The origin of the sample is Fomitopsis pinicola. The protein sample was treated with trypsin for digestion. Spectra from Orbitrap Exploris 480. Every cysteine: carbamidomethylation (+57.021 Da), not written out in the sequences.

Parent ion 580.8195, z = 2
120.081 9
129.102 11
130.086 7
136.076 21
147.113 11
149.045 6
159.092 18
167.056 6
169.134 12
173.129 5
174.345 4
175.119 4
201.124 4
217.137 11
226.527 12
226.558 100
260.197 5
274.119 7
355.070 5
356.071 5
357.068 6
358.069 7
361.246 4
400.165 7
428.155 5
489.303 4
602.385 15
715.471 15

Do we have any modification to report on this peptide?
No, none.

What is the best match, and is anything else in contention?
#1 GDSWIIQTIK - 99%

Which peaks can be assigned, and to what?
[(147.11, "y1"), (260.20, "y2"), (361.25, "y3"), (489.30, "y4"), (602.39, "y5"), (715.47, "y6"), (129.10, "y1-H2O"), (130.09, "y1-NH3"), (428.16, "b4-H2O"), (159.09, "W immonium")]

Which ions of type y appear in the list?
y1, y2, y3, y4, y5 and y6.

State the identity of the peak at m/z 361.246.
m/z 361.246: y3, the last 3 residues (TIK), charge 1+.

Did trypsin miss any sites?
It has none.

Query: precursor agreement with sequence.
m/z (calc) = 580.8191; error = +0.6 ppm.